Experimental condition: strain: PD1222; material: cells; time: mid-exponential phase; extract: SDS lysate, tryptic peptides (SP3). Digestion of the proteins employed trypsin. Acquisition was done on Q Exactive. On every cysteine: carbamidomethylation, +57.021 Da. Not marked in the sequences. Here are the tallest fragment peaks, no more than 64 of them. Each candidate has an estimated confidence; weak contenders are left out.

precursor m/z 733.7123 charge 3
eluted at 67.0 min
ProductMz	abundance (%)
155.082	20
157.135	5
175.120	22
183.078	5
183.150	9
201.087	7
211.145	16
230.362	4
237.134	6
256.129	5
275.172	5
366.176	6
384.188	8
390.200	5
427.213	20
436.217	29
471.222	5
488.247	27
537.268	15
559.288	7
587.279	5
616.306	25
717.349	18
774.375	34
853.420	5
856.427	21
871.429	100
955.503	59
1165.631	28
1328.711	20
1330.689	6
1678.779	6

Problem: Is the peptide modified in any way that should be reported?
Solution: No reportable modification.

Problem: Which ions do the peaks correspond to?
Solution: 155.082 is internal-PG, 157.135 is a2, 175.120 is y1, 183.150 is internal-PL-28, 211.145 is internal-PL, 256.129 is internal-PGT, 384.188 is internal-PGTGA, 427.213 is y9-18^2+, 436.217 is y9^2+, 471.222 is y4-17, 488.247 is y4, 559.288 is y5, 616.306 is y6, 717.349 is y7, 774.375 is y8, 853.420 is y9-18, 856.427 is b8, 871.429 is y9, 955.503 is b9, 1165.631 is b11, 1328.711 is b12

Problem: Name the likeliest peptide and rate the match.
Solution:
- ALFASTHQVPLYPGTGAPSER	0.99

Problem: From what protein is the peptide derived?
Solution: Histone deacetylase superfamily (Pden_0397, A1AZ17), residues 189 to 209.

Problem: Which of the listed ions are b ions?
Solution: b8, b9, b11 and b12.

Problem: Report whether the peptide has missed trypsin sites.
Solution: No missed cleavages.